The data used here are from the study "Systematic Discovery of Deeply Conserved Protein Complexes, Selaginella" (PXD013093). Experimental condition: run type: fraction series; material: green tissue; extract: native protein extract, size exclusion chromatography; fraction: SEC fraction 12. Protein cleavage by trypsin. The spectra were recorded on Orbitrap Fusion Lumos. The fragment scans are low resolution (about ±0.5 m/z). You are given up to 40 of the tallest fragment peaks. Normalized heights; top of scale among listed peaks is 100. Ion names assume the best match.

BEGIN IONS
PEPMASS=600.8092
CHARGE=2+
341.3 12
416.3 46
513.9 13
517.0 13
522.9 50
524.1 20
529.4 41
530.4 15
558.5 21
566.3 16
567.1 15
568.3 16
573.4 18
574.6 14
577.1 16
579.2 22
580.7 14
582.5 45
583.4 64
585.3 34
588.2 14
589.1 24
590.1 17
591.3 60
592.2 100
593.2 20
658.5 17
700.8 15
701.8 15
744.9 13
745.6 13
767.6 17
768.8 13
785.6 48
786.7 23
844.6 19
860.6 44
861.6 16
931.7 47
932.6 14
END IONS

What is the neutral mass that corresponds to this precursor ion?
The expression (m/z − 1.00728) × 2 evaluates to 1199.604 Da.

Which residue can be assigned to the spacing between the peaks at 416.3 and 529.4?
The difference is 113.1, which corresponds to leucine or isoleucine (L/I), residue mass 113.1.

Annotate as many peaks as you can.
416.3: y4 | 529.4: y5 | 745.6: y7 | 860.6: y8 | 931.7: y9 | 522.9: y10++ | 341.3: b4 | 785.6: b8 | 767.6: b8-H2O | 592.2: precursor-H2O++ | 530.4: y5 13C | 786.7: b8 13C | 861.6: y8 13C | 932.6: y9 13C

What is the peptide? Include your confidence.
* GVLADDTLPDGK: 0.99